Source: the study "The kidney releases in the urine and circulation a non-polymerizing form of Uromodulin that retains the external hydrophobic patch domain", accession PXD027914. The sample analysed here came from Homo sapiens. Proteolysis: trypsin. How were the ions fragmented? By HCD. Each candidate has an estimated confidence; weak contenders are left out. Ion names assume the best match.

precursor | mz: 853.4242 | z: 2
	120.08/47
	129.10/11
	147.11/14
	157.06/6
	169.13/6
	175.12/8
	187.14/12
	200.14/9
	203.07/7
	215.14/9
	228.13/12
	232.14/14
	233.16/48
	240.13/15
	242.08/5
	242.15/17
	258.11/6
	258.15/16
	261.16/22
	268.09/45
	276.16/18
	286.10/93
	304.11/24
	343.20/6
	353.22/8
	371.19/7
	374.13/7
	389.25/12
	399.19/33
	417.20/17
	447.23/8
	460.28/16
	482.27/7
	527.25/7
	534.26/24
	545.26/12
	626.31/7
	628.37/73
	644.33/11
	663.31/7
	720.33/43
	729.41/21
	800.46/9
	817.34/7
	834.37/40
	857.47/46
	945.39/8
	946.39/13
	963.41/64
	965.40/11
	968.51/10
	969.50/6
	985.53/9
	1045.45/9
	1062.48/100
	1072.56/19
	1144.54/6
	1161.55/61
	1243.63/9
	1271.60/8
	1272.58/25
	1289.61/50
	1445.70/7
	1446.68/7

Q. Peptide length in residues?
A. Peptide length = 17 residues.

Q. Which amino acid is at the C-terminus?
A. K, lysine.

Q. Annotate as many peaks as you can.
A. 120.08 Imm-F; 129.10 y1-H2O; 147.11 y1; 233.16 a2; 240.13 PAA internal; 258.15 y2-H2O; 261.16 b2; 276.16 y2; 353.22 PAAI internal; 374.13 SDGN internal; 460.28 y4; 628.37 y6; 729.41 y7; 857.47 y9; 968.51 y10-NH3; 985.53 y10; 1072.56 y11; 1243.63 y13; 1445.70 y15

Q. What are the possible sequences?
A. LFSDGNSQGATPAAIEK
Confidence in the match: 0.99

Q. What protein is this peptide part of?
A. Collagen alpha-1(VI) chain (COL6A1, P12109), residues 941 to 957.

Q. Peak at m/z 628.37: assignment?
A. The signal at m/z 628.37 corresponds to y6, namely the last 6 residues (PAAIEK), charge 1+.

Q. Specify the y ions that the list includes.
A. y1, y2, y4, y6, y7, y9, y10, y11, y13 and y15.